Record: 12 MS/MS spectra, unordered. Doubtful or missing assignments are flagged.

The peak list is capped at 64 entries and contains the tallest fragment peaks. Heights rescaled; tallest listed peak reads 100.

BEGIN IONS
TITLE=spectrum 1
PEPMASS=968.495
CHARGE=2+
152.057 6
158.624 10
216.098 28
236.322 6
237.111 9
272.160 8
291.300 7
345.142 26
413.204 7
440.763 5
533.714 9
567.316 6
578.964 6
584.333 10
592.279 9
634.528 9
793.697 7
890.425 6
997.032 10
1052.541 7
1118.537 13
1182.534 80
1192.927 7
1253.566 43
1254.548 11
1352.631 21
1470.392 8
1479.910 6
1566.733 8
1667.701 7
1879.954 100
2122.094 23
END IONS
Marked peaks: [(1182.534, "y10"), (1253.566, "y11"), (1352.631, "y12"), (272.160, "b3"), (584.333, "b6"), (1118.537, "y10-CH4SO")]
Plausible peptides:
1. GITVNVVAPGFIETDM[+15.9949]TR (confidence 60%)

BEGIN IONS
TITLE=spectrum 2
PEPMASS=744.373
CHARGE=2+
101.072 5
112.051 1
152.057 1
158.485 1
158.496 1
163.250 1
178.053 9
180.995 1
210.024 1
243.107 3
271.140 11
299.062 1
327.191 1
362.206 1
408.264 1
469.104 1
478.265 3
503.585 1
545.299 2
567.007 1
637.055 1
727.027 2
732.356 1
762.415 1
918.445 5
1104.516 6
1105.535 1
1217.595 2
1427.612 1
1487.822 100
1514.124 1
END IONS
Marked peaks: [(362.206, "y3"), (732.356, "y6"), (918.445, "y7"), (1104.516, "y8"), (1217.595, "y9"), (271.140, "b3"), (101.072, "Q immonium")]
Plausible peptides:
1. AAQIWWQQNQSK (confidence 90%)
Intensity explained: 18%
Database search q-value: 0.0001

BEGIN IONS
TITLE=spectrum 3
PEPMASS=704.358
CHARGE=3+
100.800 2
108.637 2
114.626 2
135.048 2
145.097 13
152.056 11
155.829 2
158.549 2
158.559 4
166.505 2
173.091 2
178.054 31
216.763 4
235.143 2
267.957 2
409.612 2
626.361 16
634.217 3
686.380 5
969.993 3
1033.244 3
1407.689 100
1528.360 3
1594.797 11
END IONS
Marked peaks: [(626.361, "y5"), (1594.797, "y14"), (969.993, "y18++"), (173.091, "b2"), (145.097, "a2")]
Plausible peptides:
1. TASTGVFLGC[+57.0215]SGYALPPKER (confidence 60%)

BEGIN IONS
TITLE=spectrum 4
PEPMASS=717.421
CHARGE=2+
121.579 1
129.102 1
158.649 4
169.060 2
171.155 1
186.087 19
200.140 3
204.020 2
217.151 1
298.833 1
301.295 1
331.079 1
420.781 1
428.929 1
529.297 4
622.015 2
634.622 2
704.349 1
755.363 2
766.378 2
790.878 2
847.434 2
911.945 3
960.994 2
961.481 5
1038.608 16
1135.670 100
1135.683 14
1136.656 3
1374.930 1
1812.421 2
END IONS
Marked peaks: [(529.297, "y5"), (1038.608, "y10"), (1135.670, "y11"), (186.087, "b2"), (129.102, "y1-H2O"), (169.060, "b2-NH3")]
Plausible peptides:
1. ANLPPLLSVPVGEK (confidence 90%)
Intensity explained: 70%
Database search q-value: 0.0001

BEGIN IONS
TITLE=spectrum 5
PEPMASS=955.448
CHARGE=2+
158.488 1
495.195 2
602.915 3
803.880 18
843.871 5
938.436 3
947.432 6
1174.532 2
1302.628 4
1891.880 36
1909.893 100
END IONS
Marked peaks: [(1174.532, "y9"), (1302.628, "y10"), (495.195, "b4"), (803.880, "b13++"), (1909.893, "prec")]
Plausible peptides:
1. ENNHLKEQQNGWQER (confidence 90%)
Intensity explained: 70%
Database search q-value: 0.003

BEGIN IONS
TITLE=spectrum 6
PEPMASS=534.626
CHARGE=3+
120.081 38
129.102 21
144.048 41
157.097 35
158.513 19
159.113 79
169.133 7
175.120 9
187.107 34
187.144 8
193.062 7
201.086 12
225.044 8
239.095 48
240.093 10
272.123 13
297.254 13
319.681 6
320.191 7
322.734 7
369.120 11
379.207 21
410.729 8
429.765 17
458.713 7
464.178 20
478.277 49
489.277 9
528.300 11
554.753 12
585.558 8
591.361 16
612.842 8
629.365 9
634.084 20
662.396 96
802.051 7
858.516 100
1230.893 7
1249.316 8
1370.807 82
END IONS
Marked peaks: [(175.120, "y1"), (379.207, "y3"), (478.277, "y4"), (591.361, "y5"), (662.396, "y6"), (858.516, "y8"), (429.765, "y8++"), (187.107, "b2"), (528.300, "y10-H2O++"), (159.113, "a2"), (201.086, "int(AE)"), (272.123, "int(AEA)"), (120.081, "F immonium")]
Plausible peptides:
1. SVAEAANTPVALVFGR (confidence 90%)
Intensity explained: 52%
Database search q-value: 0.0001

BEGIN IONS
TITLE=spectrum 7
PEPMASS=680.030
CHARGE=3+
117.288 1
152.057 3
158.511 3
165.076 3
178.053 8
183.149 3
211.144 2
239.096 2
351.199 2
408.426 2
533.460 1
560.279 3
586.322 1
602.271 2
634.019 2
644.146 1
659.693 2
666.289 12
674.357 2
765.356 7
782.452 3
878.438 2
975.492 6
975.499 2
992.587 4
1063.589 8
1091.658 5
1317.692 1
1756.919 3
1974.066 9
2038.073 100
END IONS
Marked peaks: [(666.289, "y6"), (765.356, "y7"), (878.438, "y8"), (975.492, "y9"), (1063.589, "b10"), (674.357, "prec-NH3+++"), (2038.073, "prec")]
Plausible peptides:
1. [-17.0265]-QAVPTLRADKPLVGTGM[+15.9949]ER (confidence 90%)
Intensity explained: 67%
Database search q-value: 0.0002

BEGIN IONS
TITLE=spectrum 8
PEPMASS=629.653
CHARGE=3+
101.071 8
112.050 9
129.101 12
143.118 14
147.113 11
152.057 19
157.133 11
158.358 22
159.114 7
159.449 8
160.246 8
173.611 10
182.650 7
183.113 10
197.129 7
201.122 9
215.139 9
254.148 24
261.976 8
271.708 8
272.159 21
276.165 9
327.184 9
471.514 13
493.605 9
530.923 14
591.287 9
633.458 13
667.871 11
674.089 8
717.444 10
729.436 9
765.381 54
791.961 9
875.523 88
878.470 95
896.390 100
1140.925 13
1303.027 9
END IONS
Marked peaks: [(147.113, "y1"), (591.287, "y5"), (896.390, "y8"), (765.381, "b7"), (878.470, "b8"), (129.101, "y1-H2O"), (101.071, "Q immonium")]
Plausible peptides:
1. DVRPPAELISSMNAQMK (confidence 90%)
Intensity explained: 40%
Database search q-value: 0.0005

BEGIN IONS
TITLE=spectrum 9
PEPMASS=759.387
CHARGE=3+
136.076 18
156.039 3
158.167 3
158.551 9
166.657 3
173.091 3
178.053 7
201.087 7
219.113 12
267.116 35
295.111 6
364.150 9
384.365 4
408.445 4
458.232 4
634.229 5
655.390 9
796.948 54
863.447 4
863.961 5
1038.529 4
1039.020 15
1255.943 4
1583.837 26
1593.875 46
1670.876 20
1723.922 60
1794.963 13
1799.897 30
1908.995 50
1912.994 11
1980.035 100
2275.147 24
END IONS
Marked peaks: [(1583.837, "y13"), (1670.876, "y14"), (1799.897, "y15"), (1912.994, "y16"), (1038.529, "y17++"), (201.087, "b2"), (364.150, "b3"), (173.091, "a2"), (136.076, "Y immonium")]
Plausible peptides:
1. AEYLESPTIDEREQEVLVR (confidence 90%)
Intensity explained: 21%
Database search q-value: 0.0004

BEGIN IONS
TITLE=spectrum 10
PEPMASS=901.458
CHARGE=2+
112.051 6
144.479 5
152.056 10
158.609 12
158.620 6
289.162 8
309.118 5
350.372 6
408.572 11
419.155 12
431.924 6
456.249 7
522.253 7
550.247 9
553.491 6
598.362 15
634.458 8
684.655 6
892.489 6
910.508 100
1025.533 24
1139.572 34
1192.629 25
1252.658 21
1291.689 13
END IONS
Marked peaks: [(289.162, "y2"), (598.362, "y5"), (910.508, "y8"), (1025.533, "y9"), (1139.572, "y10"), (1252.658, "y11"), (550.247, "b5"), (892.489, "y8-H2O"), (419.155, "b4-H2O"), (522.253, "a5")]
Plausible peptides:
1. DYSALLNDPNTPLVNR (confidence 90%)
Intensity explained: 64%
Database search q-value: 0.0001

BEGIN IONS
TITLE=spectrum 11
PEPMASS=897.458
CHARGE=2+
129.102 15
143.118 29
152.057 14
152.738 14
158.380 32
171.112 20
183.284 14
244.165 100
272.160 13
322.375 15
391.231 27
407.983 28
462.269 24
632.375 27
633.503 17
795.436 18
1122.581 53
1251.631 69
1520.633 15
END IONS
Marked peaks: [(244.165, "y2"), (391.231, "y3"), (462.269, "y4"), (632.375, "y6"), (795.436, "y7"), (1122.581, "y10"), (1251.631, "y11"), (171.112, "b2"), (129.102, "y1-H2O"), (143.118, "a2")]
Plausible peptides:
1. AVGDSLEAQQYGIAFPK (confidence 99%)
Intensity explained: 70%
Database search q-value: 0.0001

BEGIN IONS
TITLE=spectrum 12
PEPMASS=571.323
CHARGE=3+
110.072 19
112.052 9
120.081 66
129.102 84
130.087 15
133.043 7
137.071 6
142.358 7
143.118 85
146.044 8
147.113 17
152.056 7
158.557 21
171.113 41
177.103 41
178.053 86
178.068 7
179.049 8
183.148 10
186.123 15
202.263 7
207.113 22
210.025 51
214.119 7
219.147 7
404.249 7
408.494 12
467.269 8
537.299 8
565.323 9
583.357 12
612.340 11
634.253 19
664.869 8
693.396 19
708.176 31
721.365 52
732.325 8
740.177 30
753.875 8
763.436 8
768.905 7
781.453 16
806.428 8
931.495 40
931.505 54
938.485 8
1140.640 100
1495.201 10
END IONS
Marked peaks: [(147.113, "y1"), (404.249, "y3"), (721.365, "y5"), (931.505, "y7"), (664.869, "y11++"), (171.113, "b2"), (583.357, "b6"), (781.453, "b8"), (129.102, "y1-H2O"), (130.087, "y1-NH3"), (763.436, "b8-H2O"), (143.118, "a2"), (565.323, "prec-H2O+++")]
Plausible peptides:
1. GINVKAPTPLWMKEK (confidence 99%)
Intensity explained: 36%
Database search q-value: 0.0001

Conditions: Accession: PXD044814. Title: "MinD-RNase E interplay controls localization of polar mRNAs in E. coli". The sample comes from Escherichia coli. The protease here was trypsin. Instrument of acquisition: Q Exactive Plus. Fragment peaks have been charge-reduced to 1+ wherever their charge could be determined.